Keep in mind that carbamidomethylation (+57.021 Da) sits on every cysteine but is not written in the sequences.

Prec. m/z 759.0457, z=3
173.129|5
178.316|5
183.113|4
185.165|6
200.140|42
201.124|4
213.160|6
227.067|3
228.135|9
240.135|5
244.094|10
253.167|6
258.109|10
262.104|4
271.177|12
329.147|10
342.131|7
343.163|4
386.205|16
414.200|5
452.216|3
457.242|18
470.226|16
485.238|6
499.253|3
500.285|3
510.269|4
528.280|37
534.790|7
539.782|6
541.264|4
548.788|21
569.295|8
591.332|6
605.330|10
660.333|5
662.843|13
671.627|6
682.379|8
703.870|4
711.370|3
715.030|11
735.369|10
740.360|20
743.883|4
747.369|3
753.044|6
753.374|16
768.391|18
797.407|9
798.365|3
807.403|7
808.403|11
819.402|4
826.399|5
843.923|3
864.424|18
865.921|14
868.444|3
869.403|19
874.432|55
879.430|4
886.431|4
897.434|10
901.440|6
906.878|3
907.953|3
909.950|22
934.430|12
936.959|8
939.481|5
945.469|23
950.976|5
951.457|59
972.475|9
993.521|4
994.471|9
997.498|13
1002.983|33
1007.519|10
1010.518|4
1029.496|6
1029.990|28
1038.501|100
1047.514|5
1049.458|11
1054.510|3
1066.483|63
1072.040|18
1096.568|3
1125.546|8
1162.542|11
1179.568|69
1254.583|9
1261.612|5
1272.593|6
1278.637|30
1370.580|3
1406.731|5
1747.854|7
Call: AKADAAPDEKVLDSGFREIEN
Conf.: very strong, 99%
Modified residues: none; Calculated monoisotopic mass: 2274.1128 Da; Mass error: +1.1 ppm; Matched intensity: 84%; Backbone bonds with an ion: 18 of 20; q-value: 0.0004; Source protein: Polymeric immunoglobulin receptor (PIGR, P01833); Residues: 576-596; Order taken from the database: P7-D8, R17-E18
Labelled peaks: 1038.501 [y19++], 1179.568 [y10], 1066.483 [y9], 951.457 [y8], 874.432 [y15++], 200.140 [b2], 528.280 [b6], 1002.983 [y18++], 1278.637 [y11], 1029.990 [y19-NH3++], 945.469 [y17++], 909.950 [y16++], 548.788 [b11++], 740.360 [b8], 869.403 [b9], 1072.040 [b20++], 457.242 [b5], 768.391 [y13++], 864.424 [y7], 753.374 [p-NH3+++], 386.205 [b4], 470.226 [PDEK internal], 865.921 [y15-NH3++], 662.843 [b13++], 997.498 [b10], 934.430 [y8-NH3], 271.177 [b3], 1049.458 [y9-NH3], 808.403 [b16++], 1162.542 [y10-NH3], 258.109 [ADA internal], 329.147 [ADAA internal], 735.369 [y20+++], 1007.519 [b19++], 605.330 [b12++], 244.094 [y2-H2O], 994.471 [y18-NH3++], 682.379 [PDEKVL internal], 936.959 [y17-NH3++], 569.295 [PDEKV internal], 342.131 [PDE internal], 1747.854 [y15], 807.403 [y6], 1029.496 [y19-H2O++], 539.782 [b11-H2O++], 253.167 [b3-H2O], 185.165 [VL-CO internal], 901.440 [y16-NH3++], 213.160 [VL internal], 753.044 [p-H2O+++], 660.333 [y5], 240.135 [AAP internal], 1406.731 [y12], 950.976 [b18++], 1261.612 [y11-NH3], 183.113 [b2-NH3], 262.104 [y2], 510.269 [b6-H2O], 703.870 [y12++], 500.285 [a6], 1096.568 [b11], 499.253 [b10++]

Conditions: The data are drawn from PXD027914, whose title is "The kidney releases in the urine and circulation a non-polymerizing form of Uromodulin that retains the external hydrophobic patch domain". Organism of origin: Homo sapiens. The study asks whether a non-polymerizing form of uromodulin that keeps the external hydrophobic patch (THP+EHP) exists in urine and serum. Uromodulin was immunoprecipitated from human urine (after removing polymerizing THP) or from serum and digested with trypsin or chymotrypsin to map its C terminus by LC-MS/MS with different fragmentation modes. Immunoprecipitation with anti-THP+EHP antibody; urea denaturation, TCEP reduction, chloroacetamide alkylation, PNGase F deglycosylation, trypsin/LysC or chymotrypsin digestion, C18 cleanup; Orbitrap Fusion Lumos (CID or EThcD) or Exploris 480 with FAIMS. Conditions of this sample: method: Orbitrap Fusion Lumos, chymotrypsin digest, EThcD. Protease: chymotrypsin. Fragment ions were generated by HCD.